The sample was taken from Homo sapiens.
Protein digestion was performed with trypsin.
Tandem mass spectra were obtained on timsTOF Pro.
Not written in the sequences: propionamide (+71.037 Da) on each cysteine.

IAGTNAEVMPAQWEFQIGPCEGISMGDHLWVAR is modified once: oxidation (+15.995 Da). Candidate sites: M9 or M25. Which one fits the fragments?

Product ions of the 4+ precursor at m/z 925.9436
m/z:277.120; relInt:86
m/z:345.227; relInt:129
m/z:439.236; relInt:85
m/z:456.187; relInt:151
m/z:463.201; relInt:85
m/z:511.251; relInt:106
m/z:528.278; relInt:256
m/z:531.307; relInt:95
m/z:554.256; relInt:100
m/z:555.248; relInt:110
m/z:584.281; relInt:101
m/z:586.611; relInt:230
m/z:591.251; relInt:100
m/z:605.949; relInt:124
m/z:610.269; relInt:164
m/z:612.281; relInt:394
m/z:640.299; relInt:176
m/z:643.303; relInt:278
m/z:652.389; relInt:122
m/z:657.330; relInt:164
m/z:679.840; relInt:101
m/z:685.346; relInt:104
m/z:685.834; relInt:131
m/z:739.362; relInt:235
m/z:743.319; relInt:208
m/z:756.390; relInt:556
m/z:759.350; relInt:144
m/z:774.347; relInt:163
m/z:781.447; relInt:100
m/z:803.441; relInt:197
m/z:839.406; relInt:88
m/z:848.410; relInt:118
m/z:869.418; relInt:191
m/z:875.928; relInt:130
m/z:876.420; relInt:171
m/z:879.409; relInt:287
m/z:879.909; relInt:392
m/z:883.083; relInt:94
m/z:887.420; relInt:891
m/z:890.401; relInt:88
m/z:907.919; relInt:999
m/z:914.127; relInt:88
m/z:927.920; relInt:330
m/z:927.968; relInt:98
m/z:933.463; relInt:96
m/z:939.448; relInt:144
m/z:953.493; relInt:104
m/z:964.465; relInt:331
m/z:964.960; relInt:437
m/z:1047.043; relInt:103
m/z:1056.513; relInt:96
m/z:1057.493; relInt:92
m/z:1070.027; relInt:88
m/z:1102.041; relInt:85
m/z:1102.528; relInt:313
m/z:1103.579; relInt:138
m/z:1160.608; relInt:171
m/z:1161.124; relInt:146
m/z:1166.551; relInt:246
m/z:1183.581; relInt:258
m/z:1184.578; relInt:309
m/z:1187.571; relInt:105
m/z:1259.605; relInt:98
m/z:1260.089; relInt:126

Modification site M25, peptide IAGTNAEVMPAQWEFQIGPCEGISM(+15.99)GDHLWVAR. The evidence from b9 at 887.420, y16^2+ at 907.919 and y17^2+ at 964.465 fits M25 and not M9.

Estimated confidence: confident
Explained peaks:
345.227 → y3
531.307 → y4
781.447 → y6
953.493 → y8
1187.571 → y10
554.256 → y14^3+
879.409 → y15^2+
586.611 → y15^3+
907.919 → y16^2+
964.465 → y17^2+
643.303 → y17^3+
1102.041 → y19^2+
1166.551 → y20^2+
1259.605 → y21^2+
879.909 → y31^4+
528.278 → b6
657.330 → b7
756.390 → b8
887.420 → b9
1183.581 → b12
875.928 → y16-CH4SO^2+
1070.027 → y19-CH4SO^2+
439.236 → b5-H2O
511.251 → b6-NH3
640.299 → b7-NH3
739.362 → b8-NH3
869.418 → b9-H2O
277.120 → EF internal
463.201 → WEF internal
612.281 → PAQWE internal
759.350 → PAQWEF internal
964.960 → y17^2+ M+1
1184.578 → b12 M+1